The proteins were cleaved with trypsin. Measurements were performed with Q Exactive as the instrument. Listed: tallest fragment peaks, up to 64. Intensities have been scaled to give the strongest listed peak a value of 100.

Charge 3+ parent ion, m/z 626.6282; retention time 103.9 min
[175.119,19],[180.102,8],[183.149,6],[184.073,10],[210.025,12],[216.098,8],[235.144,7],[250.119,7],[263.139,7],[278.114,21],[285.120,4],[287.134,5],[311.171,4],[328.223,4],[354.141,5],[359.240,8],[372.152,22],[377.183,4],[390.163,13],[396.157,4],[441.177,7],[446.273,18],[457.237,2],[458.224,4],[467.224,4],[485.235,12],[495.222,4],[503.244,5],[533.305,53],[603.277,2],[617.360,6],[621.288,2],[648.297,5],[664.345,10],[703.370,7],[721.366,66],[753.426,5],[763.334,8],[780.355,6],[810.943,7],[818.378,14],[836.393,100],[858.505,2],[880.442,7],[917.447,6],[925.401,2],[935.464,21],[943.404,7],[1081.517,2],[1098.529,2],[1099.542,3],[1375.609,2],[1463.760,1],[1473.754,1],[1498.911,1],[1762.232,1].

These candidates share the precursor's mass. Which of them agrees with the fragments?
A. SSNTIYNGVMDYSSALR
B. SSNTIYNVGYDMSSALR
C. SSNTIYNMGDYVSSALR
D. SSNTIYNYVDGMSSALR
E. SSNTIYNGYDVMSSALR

Option: D; peptide: SSNTIYNYVDGMSSALR. The b and y ion matches total 9 for A, 10 for B, 9 for C, 12 for D and 10 for E.

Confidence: secure, 99%
Labelled peaks: y1 = 175.119 | internal NT = 216.098 | internal YV-CO = 235.144 | internal YN-CO = 250.119 | internal YV = 263.139 | internal YN = 278.114 | y3 = 359.240 | b4-H2O = 372.152 | internal NYV = 377.183 | b4 = 390.163 | internal YNY = 441.177 | y4 = 446.273 | b5-H2O = 485.235 | b5 = 503.244 | y5 = 533.305 | b6-H2O = 648.297 | y6 = 664.345 | y7 = 721.366 | b7-NH3 = 763.334 | b7 = 780.355 | y8-H2O = 818.378 | y8 = 836.393 | y9-H2O = 917.447 | b8-H2O = 925.401 | y9 = 935.464 | y10 = 1098.529